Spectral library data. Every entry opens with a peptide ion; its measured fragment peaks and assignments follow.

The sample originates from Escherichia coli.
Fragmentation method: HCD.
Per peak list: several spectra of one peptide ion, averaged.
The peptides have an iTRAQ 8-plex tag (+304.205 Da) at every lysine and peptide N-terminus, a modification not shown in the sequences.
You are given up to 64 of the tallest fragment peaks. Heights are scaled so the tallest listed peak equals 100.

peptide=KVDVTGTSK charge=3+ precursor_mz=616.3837
110.072	9	?
127.087	5	?
139.087	16	?
141.093	12	?
141.103	13	?
143.100	27	?
143.110	6	?
145.100	20	?
145.110	16	?
147.109	24	?
149.117	17	?
155.082	6	?
157.098	11	?
159.104	10	?
161.111	13	?
163.098	10	?
163.111	17	?
165.118	13	?
166.102	22	?
175.119	11	?
187.127	4	?
188.111	5	?
201.184	90	?
203.184	24	?
205.191	35	?
219.194	64	?
221.195	19	?
223.201	22	?
305.210	22	intact tag
323.221	14	?
368.758	4	?
369.258	43	b(1)++
404.795	8	?
418.296	11	?
418.792	13	b(2)++
451.316	17	y(1)
475.807	10	?
476.306	100	b(3)++
525.839	14	b(4)++
538.346	11	y(2)
567.359	6	b(5)-H2O++
576.364	6	b(5)++
604.874	6	b(6)++
610.379	5	prec-H2O+++
639.398	4	y(3)
647.401	11	?
696.417	13	y(4)
733.420	5	?
737.515	7	b(1)
762.962	6	?
771.969	31	?
797.464	13	y(5)
814.977	9	?
842.504	6	?
844.015	6	?
851.014	4	?
852.017	5	?
853.021	6	?
896.535	15	y(6)
951.602	6	b(3)
1011.560	7	y(7)
1110.623	5	y(8)
1238.721	7	?
1324.740	4	?
Confidence in the match: confident, 99%

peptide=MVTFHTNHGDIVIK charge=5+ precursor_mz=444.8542
102.056	5	?
104.054	11	immonium M
110.072	76	immonium H
129.103	12	?
130.087	12	?
136.077	6	?
139.088	8	?
141.103	6	?
143.101	10	?
145.101	11	?
145.111	6	?
147.110	10	?
149.046	9	?
149.117	8	?
153.109	78	?
155.083	4	?
157.098	5	?
162.095	4	?
163.099	23	?
163.112	8	?
165.119	8	?
166.103	28	?
167.056	29	?
175.120	11	?
187.127	5	?
201.125	4	?
201.184	51	?
203.185	14	?
205.191	17	?
219.195	30	?
221.195	7	?
223.202	10	?
225.044	9	?
259.095	8	?
263.141	10	?
305.211	17	intact tag
310.116	8	internal HGD
323.222	6	?
331.638	10	?
341.019	7	?
359.031	100	?
369.260	10	?
376.250	5	?
418.296	4	?
433.289	7	?
436.253	32	b(1)
440.281	8	?
451.319	53	y(1)
455.699	5	?
476.235	6	?
476.566	9	?
482.238	51	b(10)+++
510.602	7	?
525.208	9	?
535.326	18	b(2)
564.406	11	y(2)
568.298	6	b(7)++
618.361	5	b(3)-H2O
636.368	9	b(3)
662.269	6	?
714.346	8	b(10)-NH3++
722.854	34	b(10)++
765.404	5	?
783.438	7	b(4)
Confidence in the match: confident, 99%

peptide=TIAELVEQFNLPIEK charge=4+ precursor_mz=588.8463
101.072	20	immonium Q
102.056	42	immonium E
104.054	9	?
110.073	8	?
129.067	17	?
136.077	8	?
139.088	9	?
141.104	8	?
143.101	11	?
145.101	12	?
145.111	9	?
147.110	12	?
149.118	7	?
153.109	9	?
159.093	8	?
166.103	17	?
175.121	16	?
183.151	48	?
201.089	17	?
201.125	6	?
201.185	33	?
203.186	10	?
205.192	12	?
211.146	19	?
219.195	33	?
221.196	10	?
223.202	10	?
229.120	13	?
231.114	7	?
240.099	24	?
243.136	6	?
258.111	19	?
259.094	17	?
261.102	6	?
262.121	32	?
295.696	6	?
305.212	20	intact tag
340.190	7	internal PIE
360.217	8	?
362.234	9	?
373.152	9	?
388.249	23	?
390.179	8	internal QFN
395.754	21	y(4)++
404.280	15	?
406.260	35	b(1)
416.760	14	?
446.240	16	?
451.319	56	y(1)
466.294	6	?
501.333	8	b(2)-H2O
519.346	36	b(2)
562.349	13	y(2)-H2O
580.363	58	y(2)
689.421	22	?
693.447	18	y(3)
718.425	6	?
719.428	100	b(4)
790.500	71	y(4)
819.390	16	?
832.513	50	b(5)
836.489	10	?
931.579	17	b(6)
1060.621	9	b(7)
Confidence in the match: confident, 99%